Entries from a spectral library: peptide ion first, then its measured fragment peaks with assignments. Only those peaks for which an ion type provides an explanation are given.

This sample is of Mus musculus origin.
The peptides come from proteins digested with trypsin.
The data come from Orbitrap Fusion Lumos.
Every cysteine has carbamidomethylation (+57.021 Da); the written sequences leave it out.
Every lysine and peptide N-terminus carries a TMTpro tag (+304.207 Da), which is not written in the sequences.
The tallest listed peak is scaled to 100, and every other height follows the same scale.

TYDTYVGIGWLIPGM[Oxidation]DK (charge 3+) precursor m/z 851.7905
```text
136.076[36] (imm Y)
143.118[6] (int. GI-CO)
155.081[13] (int. PG)
159.091[64] (imm W)
171.113[6] (int. GI)
216.113[6] (int. GW-CO)
228.134[5] (int. GIG)
244.108[16] (int. GW)
305.214[34] (whole tag)
406.262[9] (b1)
451.320[52] (y1)
569.324[5] (b2)
684.352[31] (b3)
713.382[11] (y3)
767.388[19] (b4-H2O)
770.404[20] (y4)
785.399[52] (b4)
849.446[7] (y5-H2O)
867.456[100] (y5)
920.467[12] (a5)
930.453[23] (b5-H2O)
948.462[77] (b5)
980.540[7] (y6)
1047.531[44] (b6)
1104.552[96] (b7)
1217.634[16] (b8)
1274.656[52] (b9)
1432.737[5] (a10)
1460.736[7] (b10)
```
Posterior probability: 99%

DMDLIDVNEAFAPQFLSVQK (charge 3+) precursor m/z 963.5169
```text
120.081[11] (imm F)
169.097[2] (int. AP)
187.107[7] (int. SV)
198.124[4] (int. PQ-CO)
201.123[1] (int. LS)
214.118[4] (int. VN)
215.102[3] (int. DV)
216.098[2] (int. NE-CO)
219.112[2] (int. AF)
226.082[5] (int. NE-H2O)
226.118[35] (int. PQ)
229.118[6] (int. DL)
244.092[11] (int. NE)
276.134[3] (int. QF)
297.156[2] (int. APQ)
305.214[8] (whole tag)
315.130[5] (int. NEA)
315.165[2] (int. SVQ)
329.145[3] (int. DVN)
342.202[2] (int. DLI)
343.161[2] (int. VNE)
373.187[25] (int. PQF)
389.218[1] (int. QFL)
420.241[11] (b1)
444.224[2] (int. FAPQ)
451.319[32] (y1)
458.188[4] (int. DVNE)
486.271[4] (int. PQFL)
551.281[5] (b2)
561.368[4] (y2-H2O)
562.351[10] (y2-NH3)
579.378[33] (y2)
666.308[59] (b3)
678.446[13] (y3)
751.396[2] (a4)
765.478[25] (y4)
779.391[79] (b4)
864.480[4] (a5)
874.463[1] (b5-H2O)
878.562[8] (y5)
892.475[47] (b5)
989.491[3] (b6-H2O)
1007.501[100] (b6)
1025.629[8] (y6)
1078.574[2] (a7)
1106.568[22] (b7)
1220.611[9] (b8)
1232.727[1] (y8-H2O)
1250.739[13] (y8)
1321.662[1] (a9)
1321.772[1] (y9)
1349.655[35] (b9)
1420.693[7] (b10)
1638.784[1] (b12)
```
Posterior probability: 99%

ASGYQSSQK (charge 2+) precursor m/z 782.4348
```text
136.076[17] (imm Y)
198.086[4] (int. QS-H2O)
216.097[4] (int. QS)
305.214[75] (whole tag)
348.256[41] (a1)
376.251[100] (b1)
435.289[5] (a2)
436.182[10] (int. SGYQ)
451.320[86] (y1)
463.283[35] (b2)
502.295[8] (b3-H2O)
520.305[49] (b3)
561.369[4] (y2-H2O)
562.353[10] (y2-NH3)
579.378[28] (y2)
655.372[46] (a4)
666.410[55] (y3)
683.368[59] (b4)
753.442[64] (y4)
773.429[6] (precursor-H2O++)
773.920[4] (precursor-NH3++)
811.426[64] (b5)
864.470[10] (y5-NH3)
870.464[8] (a6)
880.445[7] (b6-H2O)
881.500[21] (y5)
898.458[33] (b6)
957.494[14] (a7)
967.477[14] (b7-H2O)
985.490[17] (b7)
1044.567[8] (y6)
1095.539[7] (b8-H2O)
1101.584[14] (y7)
1113.549[23] (b8)
1171.588[5] (y8-NH3)
1188.617[31] (y8)
1563.865[77] (precursor)
```
Posterior probability: 99%

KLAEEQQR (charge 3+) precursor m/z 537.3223
```text
112.087[7] (imm R-NH3)
157.108[7] (y1-H2O)
158.092[22] (y1-NH3)
175.119[100] (y1)
286.151[7] (y2-NH3)
303.177[9] (y2)
305.214[52] (whole tag)
369.261[7] (b1++)
425.803[10] (b2++)
431.236[29] (y3)
461.322[17] (b3++)
525.843[10] (b4++)
560.278[31] (y4)
590.365[17] (b5++)
689.321[8] (y5)
760.359[19] (y6)
873.441[23] (y7)
```
Posterior probability: 99%